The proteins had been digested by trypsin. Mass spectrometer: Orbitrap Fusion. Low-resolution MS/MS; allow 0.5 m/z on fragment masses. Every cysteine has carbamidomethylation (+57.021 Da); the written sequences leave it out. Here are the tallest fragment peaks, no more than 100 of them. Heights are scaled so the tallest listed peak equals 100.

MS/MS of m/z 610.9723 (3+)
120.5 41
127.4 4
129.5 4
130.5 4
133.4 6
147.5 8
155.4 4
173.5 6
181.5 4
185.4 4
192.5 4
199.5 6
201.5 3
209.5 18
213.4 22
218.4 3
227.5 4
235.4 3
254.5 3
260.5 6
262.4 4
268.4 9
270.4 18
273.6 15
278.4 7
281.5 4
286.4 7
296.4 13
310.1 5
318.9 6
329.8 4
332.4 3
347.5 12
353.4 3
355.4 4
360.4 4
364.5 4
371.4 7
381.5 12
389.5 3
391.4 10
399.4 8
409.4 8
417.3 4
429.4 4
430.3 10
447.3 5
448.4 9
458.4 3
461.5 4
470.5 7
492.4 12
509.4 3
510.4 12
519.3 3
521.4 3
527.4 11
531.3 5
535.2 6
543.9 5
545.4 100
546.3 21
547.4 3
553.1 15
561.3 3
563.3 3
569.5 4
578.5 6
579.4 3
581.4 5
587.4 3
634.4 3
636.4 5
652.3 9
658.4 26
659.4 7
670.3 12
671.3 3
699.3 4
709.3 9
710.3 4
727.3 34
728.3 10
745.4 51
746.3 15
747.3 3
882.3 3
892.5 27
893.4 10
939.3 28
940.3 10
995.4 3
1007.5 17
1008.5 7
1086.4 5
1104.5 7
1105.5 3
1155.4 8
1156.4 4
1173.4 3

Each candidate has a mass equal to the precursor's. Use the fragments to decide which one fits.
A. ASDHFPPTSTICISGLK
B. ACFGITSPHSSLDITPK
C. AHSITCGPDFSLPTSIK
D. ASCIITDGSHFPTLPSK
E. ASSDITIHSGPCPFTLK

Candidate C. Matched ions (b and y): 6 for A, 6 for B, 28 for C, 5 for D and 5 for E.

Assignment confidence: very high
Peaks accounted for: y5 (545.4), y7 (745.4), immonium F (120.5), b7 (727.3), b9 (939.3), y8 (892.5), y6 (658.4), y5 M+1 (546.3), y9 (1007.5), y10(2+) (553.1), y7 M+1 (746.3), y3 (347.5), b5-H2O (492.4), b6 (670.3), b5 (510.4), y5-H2O (527.4), y8 M+1 (893.4), b7 M+1 (728.3), y4-H2O (430.3), b9 M+1 (940.3), b6-H2O or y12-H2O(2+) (652.3), y4 (448.4), b7-H2O (709.3), b4 (409.4), y10 (1104.5), y9 M+1 (1008.5), y6 M+1 (659.4), b10 (1086.4), b7-H2O M+1 (710.3), b11 (1173.4), b6 M+1 (671.3), y10 M+1 (1105.5)